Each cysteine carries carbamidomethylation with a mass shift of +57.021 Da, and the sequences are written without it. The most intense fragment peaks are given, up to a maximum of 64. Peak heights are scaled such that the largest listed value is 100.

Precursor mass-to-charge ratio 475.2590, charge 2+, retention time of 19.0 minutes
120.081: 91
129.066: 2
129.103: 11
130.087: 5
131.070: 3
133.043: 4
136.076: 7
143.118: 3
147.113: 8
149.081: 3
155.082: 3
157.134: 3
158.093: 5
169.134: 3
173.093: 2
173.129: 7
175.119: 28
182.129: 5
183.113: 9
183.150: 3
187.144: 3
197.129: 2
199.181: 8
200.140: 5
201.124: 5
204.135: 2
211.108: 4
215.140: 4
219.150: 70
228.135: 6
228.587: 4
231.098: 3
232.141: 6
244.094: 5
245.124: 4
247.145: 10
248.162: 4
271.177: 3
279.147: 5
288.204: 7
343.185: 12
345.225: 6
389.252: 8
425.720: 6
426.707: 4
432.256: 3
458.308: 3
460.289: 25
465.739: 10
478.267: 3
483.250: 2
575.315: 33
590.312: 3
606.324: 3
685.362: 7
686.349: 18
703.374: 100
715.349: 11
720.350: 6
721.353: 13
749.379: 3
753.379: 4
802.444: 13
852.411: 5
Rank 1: FVQDATIR - 99%
Calculated monoisotopic mass: 948.5029 Da
Error: +0.6 ppm
Share of listed intensity explained: 69%
Cleavages seen: 7 of 7
From protein: Sodium channel and clathrin linker 1 (SCLT1, Q96NL6)
Precursor neutral mass: 948.503 Da
Ions assigned: 120.081 [immonium F], 155.082 [internal AT-H2O], 158.093 [y_1-NH3], 173.093 [internal AT], 175.119 [y_1], 187.144 [internal TI-CO], 197.129 [internal TI-H2O], 200.140 [internal VQ-CO], 215.140 [internal TI], 219.150 [a_2], 228.135 [internal VQ], 244.094 [internal QD], 247.145 [b_2], 271.177 [y_2-NH3], 288.204 [y_2], 343.185 [y_6-H2O++], 389.252 [y_3], 460.289 [y_4], 575.315 [y_5], 685.362 [y_6-H2O], 686.349 [y_6-NH3], 703.374 [y_6], 802.444 [y_7]

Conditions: The sample was taken from Homo sapiens. The study characterises the protein content of stress granules in a neural human cell model carrying wild-type FUS or the ALS-linked FUS P525L mutant. Stress granules induced by arsenite were immunoprecipitated through GFP-tagged G3BP1, with beads-only controls, in triplicate. Sample conditions: material: stress granule immunoprecipitate; genotype: FUS P525L; treatment: anti-GFP pull-down (GFP-G3BP1); stress: sodium arsenite 0.5 mM. Protease used: trypsin. Instrument: Orbitrap Exploris 480; fragmentation: HCD.